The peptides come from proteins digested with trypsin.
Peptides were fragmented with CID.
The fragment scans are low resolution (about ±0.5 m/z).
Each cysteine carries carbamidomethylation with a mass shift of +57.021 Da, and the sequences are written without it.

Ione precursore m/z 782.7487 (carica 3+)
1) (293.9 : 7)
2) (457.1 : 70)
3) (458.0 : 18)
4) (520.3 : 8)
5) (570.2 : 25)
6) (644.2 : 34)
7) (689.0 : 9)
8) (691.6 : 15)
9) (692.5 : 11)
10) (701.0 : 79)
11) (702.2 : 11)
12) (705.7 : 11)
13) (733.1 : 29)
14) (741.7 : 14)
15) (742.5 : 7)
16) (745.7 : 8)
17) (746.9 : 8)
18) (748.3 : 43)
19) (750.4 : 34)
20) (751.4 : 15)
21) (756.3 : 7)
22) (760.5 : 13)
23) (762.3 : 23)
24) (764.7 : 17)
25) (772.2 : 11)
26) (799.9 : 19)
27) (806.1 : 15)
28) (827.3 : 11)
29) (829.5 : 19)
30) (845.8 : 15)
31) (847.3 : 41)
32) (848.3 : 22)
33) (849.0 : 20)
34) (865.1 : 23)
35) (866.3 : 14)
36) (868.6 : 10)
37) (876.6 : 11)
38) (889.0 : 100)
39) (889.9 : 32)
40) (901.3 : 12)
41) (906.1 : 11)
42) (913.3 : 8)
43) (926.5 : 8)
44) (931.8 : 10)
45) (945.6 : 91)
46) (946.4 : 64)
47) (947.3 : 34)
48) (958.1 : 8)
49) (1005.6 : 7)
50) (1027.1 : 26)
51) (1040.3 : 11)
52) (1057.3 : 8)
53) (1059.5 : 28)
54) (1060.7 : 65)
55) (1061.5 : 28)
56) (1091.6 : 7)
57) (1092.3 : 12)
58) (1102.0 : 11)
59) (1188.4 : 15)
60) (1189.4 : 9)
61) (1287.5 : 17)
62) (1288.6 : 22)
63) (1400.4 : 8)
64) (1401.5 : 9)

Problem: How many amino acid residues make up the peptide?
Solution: 20 amino acid residues.

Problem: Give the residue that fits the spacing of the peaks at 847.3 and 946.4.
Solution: Taking the difference yields 99.1, in agreement with valine (V), residue mass 99.1.

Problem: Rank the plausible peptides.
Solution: LISELDDGTLMVLVNYIYFK (almost certain)

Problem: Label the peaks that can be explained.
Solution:
| m/z | ion |
|---|---|
| 293.9 | y2 |
| 457.1 | y3 |
| 570.2 | y4 |
| 733.1 | y5 |
| 847.3 | y6 |
| 946.4 | y7 |
| 1059.5 | y8 |
| 1060.7 | y18(2+) |
| 1057.3 | b10 |
| 1188.4 | b11 |
| 1287.5 | b12 |
| 644.2 | b12(2+) |
| 701.0 | b13(2+) |
| 750.4 | b14(2+) |
| 889.0 | b16(2+) |
| 945.6 | b17(2+) |
| 1027.1 | b18(2+) |
| 829.5 | y14-H2O(2+) |
| 520.3 | b10-H2O(2+) |
| 1091.6 | b19-H2O(2+) |
| 458.0 | y3 M+1 |
| 848.3 | y6 M+1 |
| 947.3 | y7 M+1 |
| 1189.4 | b11 M+1 |

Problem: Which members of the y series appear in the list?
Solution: y2, y3, y4, y5, y6, y7, y8 and y18.

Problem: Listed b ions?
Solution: b10, b11, b12, b13, b14, b16, b17 and b18.

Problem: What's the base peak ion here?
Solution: For m/z 889.0, the assignment is b16(2+): the first 16 residues (LISELDDGTLMVLVNY), charge 2+.

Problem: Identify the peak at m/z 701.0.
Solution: It is b13(2+) at m/z 701.0: the first 13 residues (LISELDDGTLMVL), charge 2+.